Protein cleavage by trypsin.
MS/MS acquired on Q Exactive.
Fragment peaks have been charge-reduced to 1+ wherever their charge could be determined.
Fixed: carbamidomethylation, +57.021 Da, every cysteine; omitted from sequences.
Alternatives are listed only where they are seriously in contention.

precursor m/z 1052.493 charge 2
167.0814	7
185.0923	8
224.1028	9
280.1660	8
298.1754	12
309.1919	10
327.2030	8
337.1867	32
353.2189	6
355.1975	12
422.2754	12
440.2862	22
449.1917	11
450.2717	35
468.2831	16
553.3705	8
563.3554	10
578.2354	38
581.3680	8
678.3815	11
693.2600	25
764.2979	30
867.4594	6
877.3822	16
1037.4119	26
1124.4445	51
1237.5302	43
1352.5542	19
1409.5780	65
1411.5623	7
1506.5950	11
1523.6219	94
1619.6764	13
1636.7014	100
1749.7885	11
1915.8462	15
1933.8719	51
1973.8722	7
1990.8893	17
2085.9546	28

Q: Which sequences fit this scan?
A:
1. IGPSILNGDLSCLADECNR [99%]

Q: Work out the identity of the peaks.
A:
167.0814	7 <internal PS-H2O>
185.0923	8 <internal PS>
224.1028	9 <?>
280.1660	8 <internal PSI-H2O>
298.1754	12 <internal PSI>
309.1919	10 <?>
327.2030	8 <a4+>
337.1867	32 <b4-H2O+>
353.2189	6 <?>
355.1975	12 <b4+>
422.2754	12 <?>
440.2862	22 <a5+>
449.1917	11 <y3+>
450.2717	35 <b5-H2O+>
468.2831	16 <b5+>
553.3705	8 <a6+>
563.3554	10 <b6-H2O+>
578.2354	38 <y4+>
581.3680	8 <b6+>
678.3815	11 <b7-NH3+>
693.2600	25 <y5+>
764.2979	30 <y6+>
867.4594	6 <b9+>
877.3822	16 <y7+>
1037.4119	26 <y8+>
1124.4445	51 <y9+>
1237.5302	43 <y10+>
1352.5542	19 <y11+>
1409.5780	65 <y12+>
1411.5623	7 <?>
1506.5950	11 <y13-NH3+>
1523.6219	94 <y13+>
1619.6764	13 <y14-NH3+>
1636.7014	100 <y14+>
1749.7885	11 <y15+>
1915.8462	15 <y17-H2O+>
1933.8719	51 <y17+>
1973.8722	7 <y18-NH3+>
1990.8893	17 <y18+>
2085.9546	28 <?>

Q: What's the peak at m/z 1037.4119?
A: mz=1037.4119; ion=y8+; description=the last 8 residues (CLADECNR), charge 1+

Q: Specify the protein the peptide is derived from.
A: Ribulose-phosphate 3-epimerase (NEMVEDRAFT_v1g158372, A7RGK6), residues 12 to 30.

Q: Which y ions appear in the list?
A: y3, y4, y5, y6, y7, y8, y9, y10, y11, y12, y13, y14, y15, y17 and y18.